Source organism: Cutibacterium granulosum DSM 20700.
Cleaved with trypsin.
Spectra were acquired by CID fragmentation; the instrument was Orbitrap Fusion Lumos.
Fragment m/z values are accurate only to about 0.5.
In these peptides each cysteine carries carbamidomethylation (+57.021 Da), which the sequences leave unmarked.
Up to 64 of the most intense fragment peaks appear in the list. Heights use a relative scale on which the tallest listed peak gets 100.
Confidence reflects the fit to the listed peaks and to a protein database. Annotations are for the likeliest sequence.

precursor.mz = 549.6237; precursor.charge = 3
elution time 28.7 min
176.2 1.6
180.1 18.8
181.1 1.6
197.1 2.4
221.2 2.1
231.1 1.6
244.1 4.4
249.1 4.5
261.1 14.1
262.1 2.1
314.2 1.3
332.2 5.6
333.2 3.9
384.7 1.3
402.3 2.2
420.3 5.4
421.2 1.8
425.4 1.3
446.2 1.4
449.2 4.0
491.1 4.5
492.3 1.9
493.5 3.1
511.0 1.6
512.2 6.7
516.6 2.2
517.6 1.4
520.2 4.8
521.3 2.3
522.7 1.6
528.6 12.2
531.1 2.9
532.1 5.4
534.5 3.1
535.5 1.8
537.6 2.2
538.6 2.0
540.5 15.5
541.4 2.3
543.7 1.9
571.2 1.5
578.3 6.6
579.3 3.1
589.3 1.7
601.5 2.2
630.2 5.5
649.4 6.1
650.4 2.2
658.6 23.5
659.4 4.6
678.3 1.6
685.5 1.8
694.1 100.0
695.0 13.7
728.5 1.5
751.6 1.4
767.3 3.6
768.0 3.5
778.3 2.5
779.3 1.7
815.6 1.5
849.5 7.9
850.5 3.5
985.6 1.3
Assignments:
| m/z | ion |
|---|---|
| 261.1 | b2 |
| 332.2 | b3 |
| 402.3 | y4 |
| 493.5 | y10^2 |
| 540.5 | y5-H2O |
| 541.4 | y5-H2O+i |
| 601.5 | y12^2 |
| 658.6 | y14^2 |
| 694.1 | y15^2 |
| 767.3 | y16^2 |
Leading candidate: LM(ox)AGGSEGLSGLRPSAK [99%]
Mods: oxidation on M2
Chemical formula: C68H119N21O24S
Monoisotopic mass: 1645.8458 Da
Share of listed intensity explained: 47%
Bond coverage: 6 of 16